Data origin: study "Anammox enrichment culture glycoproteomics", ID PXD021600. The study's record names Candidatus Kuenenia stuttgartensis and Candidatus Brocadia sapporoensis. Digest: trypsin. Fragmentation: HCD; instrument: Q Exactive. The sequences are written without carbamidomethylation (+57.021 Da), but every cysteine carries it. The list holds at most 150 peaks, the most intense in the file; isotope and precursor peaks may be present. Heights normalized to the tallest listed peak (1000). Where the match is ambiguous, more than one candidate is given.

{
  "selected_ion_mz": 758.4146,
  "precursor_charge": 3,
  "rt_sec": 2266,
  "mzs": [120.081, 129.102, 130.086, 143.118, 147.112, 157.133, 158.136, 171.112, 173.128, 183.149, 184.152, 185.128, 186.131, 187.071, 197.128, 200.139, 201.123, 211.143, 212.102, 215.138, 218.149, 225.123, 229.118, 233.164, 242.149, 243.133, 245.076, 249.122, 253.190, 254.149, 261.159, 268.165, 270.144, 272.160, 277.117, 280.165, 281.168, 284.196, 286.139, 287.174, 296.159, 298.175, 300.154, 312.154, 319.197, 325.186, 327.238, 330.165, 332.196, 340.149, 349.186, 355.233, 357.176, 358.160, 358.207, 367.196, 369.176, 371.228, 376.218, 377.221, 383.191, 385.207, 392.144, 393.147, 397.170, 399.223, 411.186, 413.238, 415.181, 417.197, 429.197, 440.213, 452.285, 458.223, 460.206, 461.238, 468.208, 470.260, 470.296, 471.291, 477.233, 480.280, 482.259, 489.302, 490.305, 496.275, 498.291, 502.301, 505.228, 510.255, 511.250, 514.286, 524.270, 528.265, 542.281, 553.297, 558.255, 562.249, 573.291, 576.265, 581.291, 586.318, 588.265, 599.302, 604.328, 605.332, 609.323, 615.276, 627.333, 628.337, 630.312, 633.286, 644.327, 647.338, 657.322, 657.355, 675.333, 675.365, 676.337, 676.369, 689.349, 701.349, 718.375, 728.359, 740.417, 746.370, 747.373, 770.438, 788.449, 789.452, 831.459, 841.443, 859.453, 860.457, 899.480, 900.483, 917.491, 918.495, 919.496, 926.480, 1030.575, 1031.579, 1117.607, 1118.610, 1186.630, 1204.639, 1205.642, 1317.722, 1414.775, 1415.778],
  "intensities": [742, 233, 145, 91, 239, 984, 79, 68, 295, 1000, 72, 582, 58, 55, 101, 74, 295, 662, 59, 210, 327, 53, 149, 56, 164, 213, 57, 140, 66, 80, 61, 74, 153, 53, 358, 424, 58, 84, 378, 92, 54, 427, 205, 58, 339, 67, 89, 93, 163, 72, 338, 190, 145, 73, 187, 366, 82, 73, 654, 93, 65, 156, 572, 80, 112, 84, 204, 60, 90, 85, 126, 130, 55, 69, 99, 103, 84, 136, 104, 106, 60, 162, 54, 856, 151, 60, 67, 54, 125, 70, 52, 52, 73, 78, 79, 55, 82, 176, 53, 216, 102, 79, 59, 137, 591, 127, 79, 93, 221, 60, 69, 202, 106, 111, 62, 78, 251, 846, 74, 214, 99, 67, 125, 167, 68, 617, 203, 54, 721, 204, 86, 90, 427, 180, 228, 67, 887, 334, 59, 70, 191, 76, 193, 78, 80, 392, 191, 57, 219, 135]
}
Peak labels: y1 +K (147.112) | y2 +A (218.149) | y3 +T (319.197) | y4 +G (376.218) | y5 +L (489.302) | y6 +D (604.328) | y7 +A (675.365) | y8 +L (788.449) | y9 +E (917.491) | y10 +I (1030.575) | y11 +S (1117.607) | y12 +S (1204.639) | y13 +L (1317.722) | y14 +P (1414.775) | b2 +AI (185.128) | b3 +F (332.196) | b4 +E (461.238) | b5 +D (576.265) | b6 +L (689.349) | b7 +G (746.370) | b8 +I (859.453) | y1-H2O (129.102) | y1-NH3 (130.086) | y2-H2O (200.139) | y2-NH3 (201.123) | y4-H2O (358.207) | y5-H2O (471.291) | y6-H2O (586.318) | y7-H2O (657.355) | y8-H2O (770.438) | y9-H2O (899.480) | y12-H2O (1186.630) | b5-H2O (558.255) | b7-H2O (728.359) | b8-H2O (841.443) | a2 (157.133) | a7 (718.375) | a8 (831.459) | internal LG-CO (143.118) | internal LG (171.112) | internal IP-CO (183.149) | internal AD (187.071) | internal IP (211.143) | internal IE-CO (215.138) | internal IE-H2O (225.123) | internal DL (229.118) | internal IF-CO (233.164) | internal IE (243.133) | internal ED (245.076) | internal FE-CO (249.122) | internal LGT-H2O (254.149) | internal IF (261.159) | internal GIP (268.165) | internal LGT (272.160) | internal FE (277.117) | internal PLS-H2O (280.165) | internal LGI (284.196) | internal DLG (286.139) | internal PLS (298.175) | internal LAD (300.154) | internal SIE-H2O (312.154) | internal SIE (330.165) | internal EDL-H2O (340.149) | internal ADLG (357.176) | internal EDL (358.160) | internal PLSS (385.207) | internal FED (392.144) | internal DLGI (399.223) | internal LADL (413.238) | internal EDLG (415.181) | internal SSIE (417.197) | internal ELAD (429.197) | internal PLSSI (498.291) | internal IFED (505.228) | internal PLSSIE (627.333) | imm(F) (120.081) | a2 M+1 (158.136) | internal IP-CO M+1 (184.152) | b2 M+1 (186.131) | internal PLS-H2O M+1 (281.168) | y4 M+1 (377.221) | internal FED M+1 (393.147) | y5 M+1 (490.305) | y6 M+1 (605.332) | internal PLSSIE M+1 (628.337) | y7 M+1 (676.369) | b7 M+1 (747.373) | y8 M+1 (789.452) | b8 M+1 (860.457) | y9-H2O M+1 (900.483) | y9 M+1 (918.495) | y9 M+2 (919.496) | y10 M+1 (1031.579) | y11 M+1 (1118.610) | y12 M+1 (1205.642) | y14 M+1 (1415.778)
Putative peptide: AIFEDLGIPLSSIELADLGTAK - 99%
Mods: none
Theoretical neutral mass: 2272.2202 Da
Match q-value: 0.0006
Source protein: Chaperonin GroEL (groEL, Q1PZK4)
Measured neutral mass: 2272.222 Da
Order not shown by the fragments: A1-I2